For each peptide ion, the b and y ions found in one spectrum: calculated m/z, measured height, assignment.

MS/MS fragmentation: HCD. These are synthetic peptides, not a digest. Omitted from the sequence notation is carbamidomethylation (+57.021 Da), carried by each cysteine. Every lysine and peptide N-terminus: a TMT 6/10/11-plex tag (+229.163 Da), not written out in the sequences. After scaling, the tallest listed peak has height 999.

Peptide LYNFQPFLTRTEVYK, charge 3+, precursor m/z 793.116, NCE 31
343.254	562	b1
376.276	541	y1
506.318	187	b2
539.339	291	y2
563.327	42	y7^2
620.361	208	b3
638.407	250	y3
741.930	354	y10^2
755.424	250	b10^2
767.450	333	y4
805.959	208	y11^2
868.498	354	y5
870.470	291	b12^2
879.493	187	y12^2
895.488	624	b5
920.004	83	b13^2
936.514	375	y13^2
1018.046	999	y14^2
1139.609	104	b7
1252.693	83	b8
1353.740	62	b9
1482.852	62	y10

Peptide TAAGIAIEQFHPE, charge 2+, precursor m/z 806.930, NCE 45
148.060	10	y1
245.113	430	y2
331.218	190	b1
382.172	30	y3
402.255	240	b2
473.292	250	b3
530.314	749	b4
643.398	719	b5
714.435	999	b6
827.519	200	b7
956.561	170	b8
1084.620	50	b9

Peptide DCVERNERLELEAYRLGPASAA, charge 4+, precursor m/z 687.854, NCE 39
161.092	797	y2
248.124	67	y3
345.197	999	b1
416.214	95	y5
430.214	405	b8^3
445.224	149	b5^2
467.908	67	b9^3
473.235	40	y6
502.245	203	b6^2
505.228	459	b2
510.923	540	b10^3
539.630	122	y15^3
548.617	108	b11^3
566.766	270	b7^2
582.644	175	y16^3
591.631	391	b12^3
604.296	310	b3
615.310	486	b13^3
644.817	40	b8^2
669.665	162	b14^3
672.692	81	y18^3
701.359	108	b9^2
715.706	54	y19^3
733.339	297	b4
742.421	95	y8
759.393	67	b16^3
765.880	81	b10^2
778.401	67	b17^3
802.073	338	y21^3
810.751	95	b18^3
834.430	203	b19^3
863.441	108	b20^3
886.944	108	b12^2
905.484	95	y9
922.462	122	b13^2
930.484	95	y17^2
976.521	243	y10
1003.994	149	b14^2
1105.564	135	y11
1218.648	189	y12

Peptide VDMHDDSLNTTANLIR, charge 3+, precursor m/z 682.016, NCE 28
175.119	90	y1
288.203	40	y2
356.686	160	b4^2
414.200	320	b5^2
444.266	350	b2
471.713	729	b6^2
515.229	999	b7^2
515.330	120	y4
571.771	190	b8^2
575.306	190	b3
586.367	200	y5
628.793	569	b9^2
679.316	200	b10^2
687.415	400	y6
788.462	460	y7
800.891	200	y14^2
822.380	70	b13^2
878.922	70	b14^2
902.505	819	y8
1015.589	140	y9
1029.451	50	b7
1102.621	130	y10
1142.535	50	b8
1217.648	90	y11
1256.578	40	b9
1332.675	70	y12

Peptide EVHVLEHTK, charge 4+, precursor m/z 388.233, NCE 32
239.165	30	y2^2
298.174	789	b3^2
307.695	220	y3^2
347.708	340	b4^2
358.536	40	b7^3
359.213	869	b1
364.884	70	y7^3
372.216	80	y4^2
376.276	729	y1
392.219	50	b8^3
404.250	130	b5^2
428.758	120	y5^2
458.281	999	b2
468.771	280	b6^2
477.323	769	y2
478.292	140	y6^2
595.340	450	b3
596.356	210	y8^2
614.382	100	y3
694.409	90	b4
743.425	50	y4
807.493	40	b5
856.509	30	y5
936.535	70	b6

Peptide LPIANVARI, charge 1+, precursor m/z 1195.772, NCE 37
288.203	40	y2
343.254	999	b1
440.307	220	b2
458.309	70	y4
553.391	170	b3
624.428	240	b4
738.471	410	b5
837.540	240	b6
853.525	50	y8
908.577	110	b7
1064.678	70	b8

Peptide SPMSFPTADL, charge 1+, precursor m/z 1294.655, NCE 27
317.202	160	b1
516.266	200	y5
545.295	160	b3
632.328	320	b4
663.335	60	y6
779.396	999	b5
876.449	40	b6
977.496	100	b7
978.460	320	y9
1048.533	180	b8
1163.560	390	b9

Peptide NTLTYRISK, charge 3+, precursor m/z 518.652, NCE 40
288.700	10	y3^2
344.213	260	b1
366.750	50	y4^2
376.276	549	y1
445.261	609	b2
448.282	90	y5^2
463.308	999	y2
489.782	300	b6^2
498.806	100	y6^2
546.324	20	b7^2
555.348	110	y7^2
558.345	509	b3
576.392	669	y3
589.840	90	b8^2
605.871	140	y8^2
659.393	569	b4
822.456	120	b5
978.557	20	b6
1109.688	20	y7
1178.673	20	b8
1210.736	20	y8

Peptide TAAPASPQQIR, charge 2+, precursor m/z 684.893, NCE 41
175.119	959	y1
288.203	100	y2
331.218	569	b1
402.255	859	b2
416.262	100	y3
473.292	999	b3
544.320	30	y4
570.345	80	b4
641.382	619	b5
728.414	829	b6
799.442	100	y7
896.495	869	y8
953.525	140	b8
967.532	300	y9
1038.569	390	y10
1081.584	80	b9

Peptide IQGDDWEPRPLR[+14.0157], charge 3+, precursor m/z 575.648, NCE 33
189.135	120	y1
326.716	959	y5^2
343.254	80	b1
391.238	10	y6^2
399.271	80	y3
471.313	40	b2
484.277	999	y7^2
528.334	10	b3
541.791	310	y8^2
627.815	20	y10^2
643.361	190	b4
652.425	40	y5
663.836	20	b9^2
691.844	70	y11^2
758.388	500	b5
768.904	50	b11^2
944.468	70	b6
1073.510	140	b7

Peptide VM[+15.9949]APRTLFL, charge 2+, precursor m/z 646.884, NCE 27
279.170	543	y2
329.239	999	b1
400.736	326	b5^2
451.260	174	b6^2
476.274	195	b2
507.802	261	b7^2
547.311	217	b3
581.336	890	b8^2
746.456	304	y6
817.493	152	y7
901.513	130	b6
964.528	369	y8